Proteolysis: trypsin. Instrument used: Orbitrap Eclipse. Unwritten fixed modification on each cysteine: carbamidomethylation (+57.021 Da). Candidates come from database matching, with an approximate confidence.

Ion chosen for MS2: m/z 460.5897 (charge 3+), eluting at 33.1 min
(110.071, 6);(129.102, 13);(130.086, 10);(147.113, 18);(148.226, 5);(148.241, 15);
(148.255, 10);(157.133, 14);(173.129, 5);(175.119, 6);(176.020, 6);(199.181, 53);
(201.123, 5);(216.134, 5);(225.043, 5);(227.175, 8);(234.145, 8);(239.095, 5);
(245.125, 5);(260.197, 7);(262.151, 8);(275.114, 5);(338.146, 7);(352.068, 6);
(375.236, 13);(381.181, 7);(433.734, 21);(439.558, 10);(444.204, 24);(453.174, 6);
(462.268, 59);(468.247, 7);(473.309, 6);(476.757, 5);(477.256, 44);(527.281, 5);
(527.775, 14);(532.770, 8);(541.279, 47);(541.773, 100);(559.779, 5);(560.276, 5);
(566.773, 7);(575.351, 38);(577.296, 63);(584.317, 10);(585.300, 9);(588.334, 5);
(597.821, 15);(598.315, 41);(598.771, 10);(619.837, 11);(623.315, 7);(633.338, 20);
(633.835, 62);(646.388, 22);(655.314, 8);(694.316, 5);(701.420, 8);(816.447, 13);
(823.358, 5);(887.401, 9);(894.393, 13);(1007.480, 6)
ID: LIAEHDLDAAAIK (prob. 99%)
Calculated mass: 1378.7456 Da | Cleavages seen: 10 of 12 | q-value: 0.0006 | Stretches of unproven order: none
Peak annotations:
147.11 → y1+
260.20 → y2+
473.31 → y5+
588.33 → y6+
701.42 → y7+
816.45 → y8+
477.26 → y9++
541.77 → y10++
577.30 → y11++
633.84 → y12++
227.18 → b2+
129.10 → y1-H2O+
130.09 → y1-NH3+
468.25 → y9-H2O++
532.77 → y10-H2O++
199.18 → a2+
338.15 → int AEH
453.17 → int AEHD
110.07 → immonium H